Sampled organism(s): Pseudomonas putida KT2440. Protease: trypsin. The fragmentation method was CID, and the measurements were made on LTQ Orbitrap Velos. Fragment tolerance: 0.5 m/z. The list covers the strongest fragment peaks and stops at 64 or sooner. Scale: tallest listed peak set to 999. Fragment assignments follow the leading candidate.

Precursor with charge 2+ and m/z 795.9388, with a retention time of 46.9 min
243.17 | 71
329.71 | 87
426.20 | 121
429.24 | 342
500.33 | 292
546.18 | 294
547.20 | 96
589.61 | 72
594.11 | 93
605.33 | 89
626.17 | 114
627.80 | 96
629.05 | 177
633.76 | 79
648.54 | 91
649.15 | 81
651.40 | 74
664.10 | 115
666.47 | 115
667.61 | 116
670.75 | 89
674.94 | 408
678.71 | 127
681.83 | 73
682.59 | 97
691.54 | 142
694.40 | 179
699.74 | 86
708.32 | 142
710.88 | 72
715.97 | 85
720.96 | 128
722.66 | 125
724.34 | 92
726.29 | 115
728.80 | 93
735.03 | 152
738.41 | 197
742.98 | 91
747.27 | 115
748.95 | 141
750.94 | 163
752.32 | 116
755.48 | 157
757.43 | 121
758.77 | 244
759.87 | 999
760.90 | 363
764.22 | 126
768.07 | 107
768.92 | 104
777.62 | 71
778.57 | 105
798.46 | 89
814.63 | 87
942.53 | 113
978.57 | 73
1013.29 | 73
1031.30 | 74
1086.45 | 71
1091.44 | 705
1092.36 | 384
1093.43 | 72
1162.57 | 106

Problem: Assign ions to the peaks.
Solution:
- 429.24: y4
- 798.46: y8
- 674.94: y14^2
- 243.17: b2
- 694.40: b7
- 978.57: b10
- 1162.57: b12
- 500.33: y5 or b5
- 1091.44: y11 or b11

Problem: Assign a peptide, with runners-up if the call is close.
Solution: EIIGSPPVANIAPGQK
Match probability: 0.98
Alternative assignments: none